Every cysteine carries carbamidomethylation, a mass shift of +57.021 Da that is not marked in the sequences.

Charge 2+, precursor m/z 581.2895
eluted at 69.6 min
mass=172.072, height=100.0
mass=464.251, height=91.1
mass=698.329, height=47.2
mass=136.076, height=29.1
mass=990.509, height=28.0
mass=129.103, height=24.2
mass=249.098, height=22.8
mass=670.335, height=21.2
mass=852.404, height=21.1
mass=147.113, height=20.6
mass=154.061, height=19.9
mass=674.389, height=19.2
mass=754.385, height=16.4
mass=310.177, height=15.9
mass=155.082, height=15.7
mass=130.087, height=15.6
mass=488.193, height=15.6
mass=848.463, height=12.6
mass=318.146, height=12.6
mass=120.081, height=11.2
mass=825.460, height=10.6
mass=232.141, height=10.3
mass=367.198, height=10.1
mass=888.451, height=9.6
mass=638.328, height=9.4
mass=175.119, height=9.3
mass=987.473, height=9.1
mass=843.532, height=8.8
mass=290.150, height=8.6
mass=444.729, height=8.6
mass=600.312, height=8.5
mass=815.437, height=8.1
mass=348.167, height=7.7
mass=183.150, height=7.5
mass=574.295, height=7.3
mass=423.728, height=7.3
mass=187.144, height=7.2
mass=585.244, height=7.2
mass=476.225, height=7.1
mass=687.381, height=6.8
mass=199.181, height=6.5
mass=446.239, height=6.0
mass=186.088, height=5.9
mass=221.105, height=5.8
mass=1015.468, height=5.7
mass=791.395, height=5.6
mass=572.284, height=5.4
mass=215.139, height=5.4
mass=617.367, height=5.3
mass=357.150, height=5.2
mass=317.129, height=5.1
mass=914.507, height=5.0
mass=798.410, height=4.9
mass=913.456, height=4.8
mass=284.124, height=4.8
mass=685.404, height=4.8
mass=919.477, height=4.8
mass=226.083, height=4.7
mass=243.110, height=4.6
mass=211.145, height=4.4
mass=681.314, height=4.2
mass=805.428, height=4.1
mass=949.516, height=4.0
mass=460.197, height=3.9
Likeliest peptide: (+42.01)-EANMPLPGYK - 90%
Modifications: acetylation on the N-terminus
Theoretical neutral mass: 1160.5536 Da
Intensity explained: 34%
Residues whose order the peaks leave open: P5-L6
Fragment matches: y1 (147.113), y2 (310.177), y3 (367.198), y4 (464.251), y6 (674.389), y7 (805.428), y8 (919.477), y9 (990.509), y1-H2O (129.103), y1-NH3 (130.087), y4-H2O (446.239), precursor-H2O++ (572.284), int(ANM) (317.129), int(PGY) (318.146), Imm-Y (136.076)

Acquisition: Taxon: Homo sapiens. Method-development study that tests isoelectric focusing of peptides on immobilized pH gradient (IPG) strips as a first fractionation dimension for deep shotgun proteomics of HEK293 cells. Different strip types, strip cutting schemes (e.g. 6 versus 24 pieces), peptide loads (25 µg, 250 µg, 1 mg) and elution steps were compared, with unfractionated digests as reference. Sample details: run type: fraction series; strain: HEK293; material: cells; dose: 250 µg peptide; fraction: 05. The digestion used trypsin. These are HCD spectra.